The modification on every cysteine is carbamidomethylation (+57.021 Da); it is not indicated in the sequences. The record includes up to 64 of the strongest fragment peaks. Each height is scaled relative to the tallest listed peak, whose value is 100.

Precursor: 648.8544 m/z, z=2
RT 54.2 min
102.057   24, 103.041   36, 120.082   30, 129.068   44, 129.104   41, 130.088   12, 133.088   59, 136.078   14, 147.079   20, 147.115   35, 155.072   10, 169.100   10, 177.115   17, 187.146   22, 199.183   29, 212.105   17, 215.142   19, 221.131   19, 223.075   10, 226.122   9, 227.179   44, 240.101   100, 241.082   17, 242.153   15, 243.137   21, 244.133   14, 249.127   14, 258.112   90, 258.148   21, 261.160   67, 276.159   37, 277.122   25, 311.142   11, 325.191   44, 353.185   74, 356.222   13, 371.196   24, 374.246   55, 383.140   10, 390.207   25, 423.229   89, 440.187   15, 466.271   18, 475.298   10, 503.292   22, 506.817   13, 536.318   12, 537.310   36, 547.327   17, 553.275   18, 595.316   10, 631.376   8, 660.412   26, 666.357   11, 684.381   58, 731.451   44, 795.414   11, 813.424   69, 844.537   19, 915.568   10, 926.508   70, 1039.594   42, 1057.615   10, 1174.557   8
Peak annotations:
147.115	y1 +K
261.160	y2 +N
374.246	y3 +I
537.310	y4 +Y
684.381	y5 +F
813.424	y6 +E
926.508	y7 +L
1039.594	y8 +I
258.112	b2 +EQ
371.196	b3 +I
129.104	y1-H2O
130.088	y1-NH3
244.133	y2-NH3
795.414	y6-H2O
240.101	b2-H2O
241.082	b2-NH3
353.185	b3-H2O
466.271	b4-H2O
595.316	b5-H2O
102.057	a1
199.183	internal IL-CO
215.142	internal LE-CO
227.179	internal IL
242.153	internal QI
243.137	internal LE
249.127	internal EF-CO
277.122	internal EF
311.142	internal FY
356.222	internal ILE
390.207	internal LEF
440.187	internal EFY
503.292	internal ILEF
553.275	internal LEFY
120.082	Imm-F
136.078	Imm-Y
Candidates:
- EQILEFYINK (prob. 0.99)
PTMs: none | Cleavages seen: 8 of 9

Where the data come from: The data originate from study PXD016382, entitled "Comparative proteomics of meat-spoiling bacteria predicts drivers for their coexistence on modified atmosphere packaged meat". The sample: material: bacterial cells; medium: meat simulation medium; time: exponential growth phase. Proteins were subjected to digestion with trypsin. Fragmentation by HCD; spectra measured on Q Exactive HF-X.